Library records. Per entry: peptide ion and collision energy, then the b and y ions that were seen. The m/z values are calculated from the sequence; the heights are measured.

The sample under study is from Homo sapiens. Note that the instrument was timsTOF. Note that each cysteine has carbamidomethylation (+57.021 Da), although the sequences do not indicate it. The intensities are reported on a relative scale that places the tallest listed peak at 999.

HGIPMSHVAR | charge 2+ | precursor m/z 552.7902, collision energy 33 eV
195.088	409	b2
308.172	364	b3
482.283	382	y4
569.315	364	y5
623.297	315	b6
700.356	195	y6
797.409	999	y7
910.493	320	y8
967.514	231	y9

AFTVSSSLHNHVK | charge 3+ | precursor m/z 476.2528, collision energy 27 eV
317.675	699	y5++
497.283	630	y4
504.765	899	y9++
554.299	999	y10++
634.342	722	y5
747.426	484	y6
793.409	223	b8
921.490	384	y8
1008.522	584	y9

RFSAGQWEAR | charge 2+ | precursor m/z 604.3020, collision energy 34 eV
246.156	735	y2
375.199	636	y3
519.267	413	b5
647.326	999	b6
689.337	305	y5
746.358	339	y6
833.405	537	b7
904.427	421	y8
962.448	107	b8
1033.485	619	b9
1051.496	355	y9

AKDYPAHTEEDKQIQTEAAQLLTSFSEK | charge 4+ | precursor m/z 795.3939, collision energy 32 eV
276.155	999	y2
315.166	342	b3
363.187	531	y3
392.193	885	b7++
462.755	537	y8++
510.256	268	y4
562.303	422	y10++
571.759	371	b10++
597.288	462	y5
698.336	240	y6
811.420	422	y7
924.504	320	y8
928.445	714	b16++
992.966	480	b17++
1028.484	559	b18++
1052.562	268	y9
1064.003	400	b19++
1123.599	120	y10
1128.032	137	b20++
1184.574	360	b21++
1194.636	205	y11

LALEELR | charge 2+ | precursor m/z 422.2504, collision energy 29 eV
288.203	464	y2
417.246	305	y3
427.255	347	b4
546.288	923	y4
659.372	999	y5
730.409	539	y6

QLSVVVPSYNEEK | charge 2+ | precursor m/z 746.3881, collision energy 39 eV
242.150	443	b2
329.182	706	b3
405.198	631	y3
428.250	623	b4
519.241	721	y4
527.319	406	b5
682.304	999	y5
769.336	263	y6
866.389	789	y7
965.457	360	y8
1064.526	743	y9
1163.594	90	y10
1250.626	300	y11

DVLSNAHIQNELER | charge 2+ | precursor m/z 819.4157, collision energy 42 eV
328.187	793	b3
600.299	719	b6
660.331	999	y5
737.358	677	b7
788.390	726	y6
850.442	305	b8
901.474	726	y7
1038.533	520	y8
1109.570	190	y9
1223.613	173	y10
1310.645	116	y11
1423.729	479	y12

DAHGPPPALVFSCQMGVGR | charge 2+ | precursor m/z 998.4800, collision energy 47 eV
324.130	877	b3
381.152	646	b4
519.271	634	y5
743.347	585	b8
894.392	853	y8
955.500	999	b10
1041.460	110	y9

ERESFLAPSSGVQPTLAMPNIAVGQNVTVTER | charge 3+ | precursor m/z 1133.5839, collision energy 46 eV
304.162	999	y2
405.209	408	y3
502.226	485	b4
605.325	549	y5
630.815	549	b12++
649.294	457	b5
694.844	647	b13++
704.394	310	y6
743.370	563	b14++
749.405	886	y14++
762.378	408	b6
814.925	605	y15++
833.415	478	b7
850.436	619	b16++
885.955	436	b17++
930.468	366	b8
946.495	295	y8
951.475	436	b18++
1000.001	556	b19++
1003.517	289	y9
1057.023	422	b20++
1102.585	295	y10
1113.565	422	b21++
1260.622	373	b12
1291.158	302	b25++
1348.179	443	b26++
1388.680	197	b13
1497.802	408	y14

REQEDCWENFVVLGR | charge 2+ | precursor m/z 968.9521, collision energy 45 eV
345.224	653	y3
444.293	701	y4
543.252	999	b4
658.279	580	b5
818.310	193	b6
1133.432	322	b8

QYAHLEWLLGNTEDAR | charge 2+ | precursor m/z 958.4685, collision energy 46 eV
363.166	187	b3
500.225	423	b4
613.309	562	b5
875.422	333	y8
1041.515	347	b8
1211.621	284	b10
1303.628	999	y11

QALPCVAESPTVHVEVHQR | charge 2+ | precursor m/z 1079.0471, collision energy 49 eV
200.103	710	b2
539.305	999	y4
668.347	476	y5
669.339	551	b6
767.416	345	y6
869.419	551	b8
904.475	280	y7
956.451	364	b9
1201.644	579	y10
1288.676	448	y11